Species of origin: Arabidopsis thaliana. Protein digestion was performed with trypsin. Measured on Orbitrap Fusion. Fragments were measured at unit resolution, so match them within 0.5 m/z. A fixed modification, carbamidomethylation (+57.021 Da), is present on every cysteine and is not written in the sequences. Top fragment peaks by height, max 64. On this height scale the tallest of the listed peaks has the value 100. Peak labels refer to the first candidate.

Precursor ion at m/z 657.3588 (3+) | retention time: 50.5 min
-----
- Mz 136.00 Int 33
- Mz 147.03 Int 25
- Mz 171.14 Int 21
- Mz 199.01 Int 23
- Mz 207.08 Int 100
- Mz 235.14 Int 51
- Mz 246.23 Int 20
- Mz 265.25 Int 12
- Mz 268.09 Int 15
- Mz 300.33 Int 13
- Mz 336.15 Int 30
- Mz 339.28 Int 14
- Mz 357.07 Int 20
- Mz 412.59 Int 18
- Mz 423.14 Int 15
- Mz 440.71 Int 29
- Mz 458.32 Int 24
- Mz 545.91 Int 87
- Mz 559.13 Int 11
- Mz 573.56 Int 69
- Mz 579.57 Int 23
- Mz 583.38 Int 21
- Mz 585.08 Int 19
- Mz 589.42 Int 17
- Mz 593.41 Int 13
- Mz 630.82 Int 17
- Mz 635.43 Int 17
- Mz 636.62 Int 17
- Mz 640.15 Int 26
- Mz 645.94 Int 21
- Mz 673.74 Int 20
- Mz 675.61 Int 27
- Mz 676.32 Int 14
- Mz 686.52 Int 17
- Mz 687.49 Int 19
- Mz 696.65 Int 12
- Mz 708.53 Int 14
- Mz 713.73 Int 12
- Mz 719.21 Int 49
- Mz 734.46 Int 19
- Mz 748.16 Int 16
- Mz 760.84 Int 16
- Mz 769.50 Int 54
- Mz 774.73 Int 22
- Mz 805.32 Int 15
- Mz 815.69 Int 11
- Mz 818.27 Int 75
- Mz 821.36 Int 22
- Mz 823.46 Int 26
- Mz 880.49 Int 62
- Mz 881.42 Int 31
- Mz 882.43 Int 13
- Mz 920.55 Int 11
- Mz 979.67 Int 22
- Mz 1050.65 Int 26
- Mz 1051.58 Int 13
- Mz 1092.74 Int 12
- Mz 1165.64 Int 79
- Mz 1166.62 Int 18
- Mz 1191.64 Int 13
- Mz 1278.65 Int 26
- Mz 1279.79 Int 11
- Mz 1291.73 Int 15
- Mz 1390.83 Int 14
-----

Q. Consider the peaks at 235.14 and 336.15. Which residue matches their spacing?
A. With a residue mass of 101.05, threonine (T) matches the gap of 101.01.

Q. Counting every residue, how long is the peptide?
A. Peptide length = 19 residues.

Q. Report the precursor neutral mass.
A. 1969.055 Da [(m/z − 1.00728) × 3].

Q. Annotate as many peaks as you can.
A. 207.08: a2, 545.91: b11²⁺, 1165.64: y11, 818.27: y16²⁺, 880.49: y8, 769.50: y15²⁺, 235.14: b2, 719.21: y14²⁺, 136.00: immonium Y, 881.42: y8 isotope, 336.15: b3, 440.71: y8²⁺, 675.61: y13²⁺, 640.15: y12²⁺, 823.46: y7, 1278.65: y12, 1050.65: y10, 147.03: y1, 458.32: y4, 579.57: y17³⁺, 979.67: y9, 583.38: y11²⁺, 246.23: y2, 1166.62: y11 isotope, 686.52: y6, 630.82: y12-H2O²⁺, 805.32: b8, 1051.58: y10 isotope, 1279.79: y12 isotope, 920.55: b9

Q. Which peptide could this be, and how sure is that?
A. AYTPTSAIDAVGHIDLVVK, 0.99

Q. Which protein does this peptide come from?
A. Nitrate reductase [NADH] 1 (NIA1, P11832), residues 713 to 731; number of other genes with the same peptide: 2.